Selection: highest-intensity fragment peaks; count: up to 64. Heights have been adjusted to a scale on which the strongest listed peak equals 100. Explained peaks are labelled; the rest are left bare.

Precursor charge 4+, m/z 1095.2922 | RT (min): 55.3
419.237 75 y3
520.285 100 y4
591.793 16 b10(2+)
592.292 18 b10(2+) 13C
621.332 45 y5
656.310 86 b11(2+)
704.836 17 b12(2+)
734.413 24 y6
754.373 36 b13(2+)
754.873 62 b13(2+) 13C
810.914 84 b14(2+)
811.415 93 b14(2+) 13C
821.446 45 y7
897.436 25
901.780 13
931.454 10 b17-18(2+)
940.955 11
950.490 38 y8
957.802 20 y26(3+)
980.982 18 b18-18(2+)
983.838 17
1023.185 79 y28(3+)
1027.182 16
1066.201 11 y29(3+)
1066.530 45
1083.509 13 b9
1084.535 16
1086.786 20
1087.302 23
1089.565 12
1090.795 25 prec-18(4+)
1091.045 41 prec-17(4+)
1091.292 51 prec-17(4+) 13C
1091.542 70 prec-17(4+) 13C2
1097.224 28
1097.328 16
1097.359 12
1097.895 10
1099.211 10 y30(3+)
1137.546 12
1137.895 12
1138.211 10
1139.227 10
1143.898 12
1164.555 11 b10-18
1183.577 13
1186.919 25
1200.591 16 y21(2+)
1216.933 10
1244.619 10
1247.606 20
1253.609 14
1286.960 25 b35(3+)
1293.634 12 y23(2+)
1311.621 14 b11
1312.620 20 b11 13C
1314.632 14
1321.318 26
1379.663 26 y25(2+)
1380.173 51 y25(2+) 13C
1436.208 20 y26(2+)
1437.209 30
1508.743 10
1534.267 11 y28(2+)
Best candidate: WTHTLLDDTVEPVLN(deam)GSVDANGRPLFVESTYESLTTPFR
Conf.: highly likely
Lower-ranked matches: nothing close
Modifications: deamidation on N15
Elemental formula: C196H297N49O65
Mass error: -1.0 ppm
Bonds covered: 14 of 38
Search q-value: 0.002
Observed mass: 4377.140 Da
Order not shown by the fragments: W1-T9, N15-G16, S17-V18, D19-Y31, P37-R39

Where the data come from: Sample from Mycobacterium phage Bxb1. Conditions of this sample: material: purified phage particles; extract: SDS lysate, S-trap tryptic digest. The peptides result from digestion with trypsin. Measurements were performed with timsTOF Pro 2 as the instrument.